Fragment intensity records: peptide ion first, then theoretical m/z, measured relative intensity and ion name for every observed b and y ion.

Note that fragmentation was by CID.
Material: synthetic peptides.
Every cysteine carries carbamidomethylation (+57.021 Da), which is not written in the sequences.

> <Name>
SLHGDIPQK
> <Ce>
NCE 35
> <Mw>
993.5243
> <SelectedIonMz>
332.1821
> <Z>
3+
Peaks
- 138.09 (1) [y2 2+]
- 147.11 (3) [y1]
- 186.62 (34) [y3 2+]
- 198.11 (1) [b4 2+]
- 201.12 (2) [b2]
- 243.16 (2) [y4 2+]
- 255.62 (12) [b5 2+]
- 275.17 (3) [y2]
- 300.67 (4) [y5 2+]
- 312.16 (29) [b6 2+]
- 329.18 (1) [y6 2+]
- 338.18 (1) [b3]
- 360.69 (4) [b7 2+]
- 372.22 (100) [y3]
- 395.20 (1) [b4]
- 397.71 (7) [y7 2+]
- 424.72 (6) [b8 2+]
- 454.25 (5) [y8 2+]
- 485.31 (2) [y4]
- 510.23 (17) [b5]
- 600.34 (1) [y5]
- 623.31 (14) [b6]
- 657.36 (1) [y6]
- 720.37 (1) [b7]
$$$$

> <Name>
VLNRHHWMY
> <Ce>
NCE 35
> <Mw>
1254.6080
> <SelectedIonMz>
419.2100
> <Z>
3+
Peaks
- 182.08 (36) [y1]
- 213.16 (2) [b2]
- 242.16 (1) [b4 2+]
- 310.68 (1) [b5 2+]
- 313.12 (2) [y2]
- 327.20 (1) [b3]
- 379.21 (9) [b6 2+]
- 465.21 (1) [y6 2+]
- 472.25 (20) [b7 2+]
- 483.30 (1) [b4]
- 499.20 (2) [y3]
- 522.24 (15) [y7 2+]
- 537.77 (100) [b8 2+]
- 578.78 (18) [y8 2+]
- 620.36 (1) [b5]
- 636.26 (1) [y4]
- 757.42 (1) [b6]
- 773.32 (1) [y5]
- 943.50 (1) [b7]
$$$$

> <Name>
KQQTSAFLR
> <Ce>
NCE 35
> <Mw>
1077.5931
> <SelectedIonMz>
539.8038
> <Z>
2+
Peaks
- 175.12 (6) [y1]
- 257.16 (9) [b2]
- 287.15 (1) [b5 2+]
- 288.20 (9) [y2]
- 297.17 (1) [y5 2+]
- 322.67 (1) [b6 2+]
- 347.70 (1) [y6 2+]
- 385.22 (3) [b3]
- 411.73 (1) [y7 2+]
- 435.27 (18) [y3]
- 475.76 (17) [y8 2+]
- 486.27 (2) [b4]
- 506.31 (13) [y4]
- 573.30 (1) [b5]
- 593.34 (22) [y5]
- 644.34 (2) [b6]
- 694.39 (44) [y6]
- 791.40 (3) [b7]
- 822.45 (100) [y7]
- 904.49 (8) [b8]
- 950.51 (89) [y8]
$$$$

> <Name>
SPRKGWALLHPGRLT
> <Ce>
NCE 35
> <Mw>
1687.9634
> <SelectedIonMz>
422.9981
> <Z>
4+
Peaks
- 120.07 (1) [y1]
- 157.10 (1) [b4 3+]
- 171.10 (1) [b3 2+]
- 185.09 (1) [b2]
- 195.13 (1) [y3 2+]
- 227.47 (1) [y6 3+]
- 233.15 (1) [y2]
- 235.15 (1) [b4 2+]
- 261.81 (1) [b7 3+]
- 263.66 (2) [b5 2+]
- 265.16 (1) [y7 3+]
- 272.17 (100) [y5 2+]
- 299.51 (1) [b8 3+]
- 302.86 (1) [y8 3+]
- 326.53 (1) [y9 3+]
- 340.70 (3) [y6 2+]
- 341.19 (3) [b3]
- 356.70 (2) [b6 2+]
- 382.89 (28) [b10 3+]
- 389.25 (1) [y3]
- 392.22 (2) [b7 2+]
- 397.24 (2) [y7 2+]
- 407.57 (20) [y11 3+]
- 446.27 (14) [y4]
- 448.76 (4) [b8 2+]
- 450.27 (1) [y12 3+]
- 453.78 (3) [y8 2+]
- 469.29 (3) [b4]
- 486.28 (1) [b13 3+]
- 489.30 (10) [y9 2+]
- 502.30 (1) [y13 3+]
- 505.30 (28) [b9 2+]
- 523.98 (1) [b14 3+]
- 526.31 (1) [b5]
- 543.32 (38) [y5]
- 573.83 (56) [b10 2+]
- 582.34 (2) [y10 2+]
- 610.85 (2) [y11 2+]
- 622.36 (1) [b11 2+]
- 650.87 (1) [b12 2+]
- 680.38 (1) [y6]
- 712.39 (1) [b6]
- 783.43 (1) [b7]
- 785.46 (1) [b14 2+]
- 793.47 (1) [y7]
- 801.47 (1) [y14 2+]
- 896.51 (1) [b8]
- 906.55 (1) [y8]
- 977.59 (1) [y9]
- 1009.59 (1) [b9]
- 1146.65 (1) [b10]
$$$$

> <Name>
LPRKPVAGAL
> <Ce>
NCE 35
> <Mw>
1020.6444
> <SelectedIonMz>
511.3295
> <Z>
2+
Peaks
- 203.14 (3) [y2]
- 211.14 (1) [b2]
- 260.16 (1) [y3]
- 296.70 (1) [b5 2+]
- 328.21 (1) [y7 2+]
- 331.20 (3) [y4]
- 346.23 (4) [b6 2+]
- 367.25 (3) [b3]
- 381.75 (21) [b7 2+]
- 406.26 (2) [y8 2+]
- 410.26 (18) [b8 2+]
- 430.27 (1) [y5]
- 445.78 (100) [b9 2+]
- 454.79 (58) [y9 2+]
- 495.34 (10) [b4]
- 527.32 (4) [y6]
- 592.39 (1) [b5]
- 655.41 (4) [y7]
- 691.46 (22) [b6]
- 762.50 (12) [b7]
- 811.51 (2) [y8]
- 819.52 (3) [b8]
- 890.56 (2) [b9]
- 908.57 (3) [y9]
$$$$

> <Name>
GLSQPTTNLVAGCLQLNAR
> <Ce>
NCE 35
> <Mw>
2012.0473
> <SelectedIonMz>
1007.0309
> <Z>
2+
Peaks
- 360.20 (10) [y3]
- 386.20 (2) [b4]
- 473.28 (19) [y4]
- 483.26 (1) [b5]
- 501.76 (1) [y9 2+]
- 551.30 (1) [y10 2+]
- 584.30 (4) [b6]
- 601.34 (21) [y5]
- 664.86 (1) [y12 2+]
- 685.35 (4) [b7]
- 714.43 (20) [y6]
- 715.38 (5) [y13 2+]
- 765.91 (1) [y14 2+]
- 799.39 (3) [b8]
- 814.43 (91) [y15 2+]
- 874.46 (19) [y7]
- 878.46 (19) [y16 2+]
- 912.48 (14) [b9]
- 921.98 (16) [y17 2+]
- 931.48 (100) [y8]
- 1002.51 (15) [y9]
- 1011.55 (1) [b10]
- 1082.58 (20) [b11]
- 1101.58 (66) [y10]
- 1139.61 (4) [b12]
- 1214.67 (22) [y11]
- 1299.64 (7) [b13]
- 1328.71 (27) [y12]
- 1412.72 (9) [b14]
- 1429.76 (15) [y13]
- 1530.81 (5) [y14]
- 1540.78 (12) [b15]
- 1627.86 (53) [y15]
- 1653.86 (10) [b16]
- 1755.92 (1) [y16]
- 1767.91 (6) [b17]
- 1838.94 (4) [b18]
- 1842.95 (1) [y17]
$$$$

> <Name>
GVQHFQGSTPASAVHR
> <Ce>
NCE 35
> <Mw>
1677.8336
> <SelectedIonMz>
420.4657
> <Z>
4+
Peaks
- 137.75 (1) [y3 3+]
- 156.59 (1) [y2 2+]
- 157.10 (7) [b2]
- 175.12 (1) [y1]
- 190.44 (1) [y5 3+]
- 206.13 (1) [y3 2+]
- 214.12 (1) [y6 3+]
- 241.65 (1) [y4 2+]
- 246.47 (1) [y7 3+]
- 280.16 (1) [y8 3+]
- 285.15 (2) [b5 2+]
- 285.16 (2) [b3]
- 285.16 (2) [y5 2+]
- 309.17 (1) [y9 3+]
- 312.18 (1) [y2]
- 320.68 (1) [y6 2+]
- 328.17 (1) [y10 3+]
- 349.17 (4) [b6 2+]
- 369.21 (11) [y7 2+]
- 370.86 (1) [y11 3+]
- 377.69 (1) [b7 2+]
- 411.25 (22) [y3]
- 419.73 (1) [y8 2+]
- 419.88 (1) [y12 3+]
- 422.21 (1) [b4]
- 463.25 (4) [y9 2+]
- 465.57 (7) [y13 3+]
- 482.28 (2) [y4]
- 491.76 (11) [y10 2+]
- 508.26 (100) [y14 3+]
- 520.25 (1) [b10 2+]
- 541.28 (1) [y15 3+]
- 555.77 (1) [b11 2+]
- 555.79 (1) [y11 2+]
- 569.28 (2) [b5]
- 569.32 (2) [y5]
- 599.29 (1) [b12 2+]
- 629.32 (1) [y12 2+]
- 634.80 (1) [b13 2+]
- 640.35 (1) [y6]
- 684.34 (1) [b14 2+]
- 697.34 (1) [b6]
- 737.41 (1) [y7]
- 754.36 (1) [b7]
- 838.45 (1) [y8]
- 841.40 (1) [b8]
- 925.48 (1) [y9]
- 942.44 (1) [b9]
$$$$

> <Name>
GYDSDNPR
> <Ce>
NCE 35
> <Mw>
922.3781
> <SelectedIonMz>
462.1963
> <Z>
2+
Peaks
- 175.12 (6) [y1]
- 221.09 (36) [b2]
- 251.12 (2) [y4 2+]
- 272.17 (23) [y2]
- 336.12 (31) [b3]
- 386.21 (23) [y3]
- 423.15 (16) [b4]
- 433.69 (8) [y7 2+]
- 501.24 (17) [y4]
- 538.18 (14) [b5]
- 588.27 (42) [y5]
- 652.22 (9) [b6]
- 703.30 (100) [y6]
- 749.27 (1) [b7]
$$$$

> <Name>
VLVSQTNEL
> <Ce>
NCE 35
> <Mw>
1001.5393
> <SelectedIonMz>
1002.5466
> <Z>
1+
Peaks
- 312.23 (1) [b3]
- 375.19 (1) [y3]
- 399.26 (2) [b4]
- 476.24 (7) [y4]
- 527.32 (15) [b5]
- 604.29 (11) [y5]
- 628.37 (15) [b6]
- 691.33 (37) [y6]
- 742.41 (16) [b7]
- 790.39 (20) [y7]
- 871.45 (100) [b8]
- 903.48 (2) [y8]
$$$$

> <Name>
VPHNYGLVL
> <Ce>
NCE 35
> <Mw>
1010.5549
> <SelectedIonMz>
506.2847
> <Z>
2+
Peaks
- 197.13 (1) [b2]
- 231.17 (19) [y2]
- 306.15 (1) [b5 2+]
- 334.19 (2) [b3]
- 344.25 (1) [y3]
- 391.20 (36) [b7 2+]
- 401.28 (1) [y4]
- 408.22 (1) [y7 2+]
- 440.74 (100) [b8 2+]
- 448.23 (9) [b4]
- 456.75 (1) [y8 2+]
- 564.34 (1) [y5]
- 611.29 (4) [b5]
- 668.32 (2) [b6]
- 678.38 (1) [y6]
- 781.40 (84) [b7]
- 815.44 (1) [y7]
- 880.47 (50) [b8]
- 912.49 (1) [y8]
$$$$

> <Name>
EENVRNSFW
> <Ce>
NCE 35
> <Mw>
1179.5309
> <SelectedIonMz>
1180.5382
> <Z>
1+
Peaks
- 352.17 (1) [y2]
- 373.14 (2) [b3]
- 439.20 (1) [y3]
- 472.20 (4) [b4]
- 553.24 (2) [y4]
- 628.30 (25) [b5]
- 709.34 (9) [y5]
- 742.35 (12) [b6]
- 808.41 (17) [y6]
- 829.38 (11) [b7]
- 922.45 (100) [y7]
- 976.45 (56) [b8]
- 1051.50 (83) [y8]
$$$$